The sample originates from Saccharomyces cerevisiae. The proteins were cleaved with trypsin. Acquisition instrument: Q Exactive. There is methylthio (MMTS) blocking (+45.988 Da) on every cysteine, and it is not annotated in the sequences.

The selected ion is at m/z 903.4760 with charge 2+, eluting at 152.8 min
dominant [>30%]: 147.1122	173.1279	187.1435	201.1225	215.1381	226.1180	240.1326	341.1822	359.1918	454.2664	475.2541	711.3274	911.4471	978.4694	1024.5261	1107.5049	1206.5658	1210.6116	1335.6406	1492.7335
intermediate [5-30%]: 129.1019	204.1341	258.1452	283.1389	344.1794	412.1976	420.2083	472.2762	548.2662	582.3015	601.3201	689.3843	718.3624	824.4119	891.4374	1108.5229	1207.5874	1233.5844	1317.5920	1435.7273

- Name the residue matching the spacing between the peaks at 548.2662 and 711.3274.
  They sit 163.0612 apart, and that matches tyrosine (Y) (residue mass 163.0633).

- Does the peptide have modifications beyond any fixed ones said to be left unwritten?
  No.

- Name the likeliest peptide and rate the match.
  SILGPQWLSLYQTDGK - 99%

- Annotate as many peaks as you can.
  {"y1-H2O+": 129.1019, "y1+": 147.1122, "a2+": 173.1279, "b2+": 201.1225, "y2+": 204.1341, "int PQ": 226.1180, "int GPQ": 283.1389, "int PQW": 412.1976, "y4+": 420.2083, "y5+": 548.2662, "y6+": 711.3274, "y12++": 718.3624, "y7+": 824.4119, "y8+": 911.4471, "y9+": 1024.5261, "y10+": 1210.6116, "y12+": 1435.7273, "y13+": 1492.7335}